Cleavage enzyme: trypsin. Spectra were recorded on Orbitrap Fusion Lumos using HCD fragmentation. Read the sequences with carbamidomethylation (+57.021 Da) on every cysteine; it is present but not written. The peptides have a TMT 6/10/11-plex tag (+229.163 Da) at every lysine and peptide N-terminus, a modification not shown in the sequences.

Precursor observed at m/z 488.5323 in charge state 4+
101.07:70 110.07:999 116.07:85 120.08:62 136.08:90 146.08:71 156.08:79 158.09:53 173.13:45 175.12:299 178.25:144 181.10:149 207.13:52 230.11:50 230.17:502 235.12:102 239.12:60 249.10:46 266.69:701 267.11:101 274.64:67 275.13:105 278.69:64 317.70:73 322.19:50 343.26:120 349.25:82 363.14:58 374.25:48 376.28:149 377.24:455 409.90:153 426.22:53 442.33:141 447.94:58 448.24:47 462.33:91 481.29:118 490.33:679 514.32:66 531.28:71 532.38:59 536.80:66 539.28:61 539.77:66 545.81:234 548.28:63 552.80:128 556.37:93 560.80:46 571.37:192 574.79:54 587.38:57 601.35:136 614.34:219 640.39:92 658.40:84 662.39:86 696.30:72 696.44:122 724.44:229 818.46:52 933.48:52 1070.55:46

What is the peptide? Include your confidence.
FIPHHENISDKR - high, 99%

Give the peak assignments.
| m/z | ion |
|---|---|
| 175.12 | y1 |
| 532.38 | y2 |
| 266.69 | y2^2 |
| 481.29 | y6^2 |
| 545.81 | y7^2 |
| 614.34 | y8^2 |
| 409.90 | y8^3 |
| 377.24 | b1 |
| 490.33 | b2 |
| 587.38 | b3 |
| 724.44 | b4 |
| 552.80 | b7^2 |
| 158.09 | y1-NH3 |
| 536.80 | y7-H2O^2 |
| 349.25 | a1 |
| 462.33 | a2 |
| 696.44 | a4 |
| 207.13 | internal PH-CO |
| 235.12 | internal PH |
| 239.12 | internal HE-CO |
| 249.10 | internal HE-H2O |
| 267.11 | internal HE |
| 275.13 | internal HH |
| 110.07 | immonium H |
| 120.08 | immonium F |
| 230.17 | tag ion |

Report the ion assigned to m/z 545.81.
m/z 545.81 is labelled y7^2, which refers to the last 7 residues (ENISDKR), charge 2+.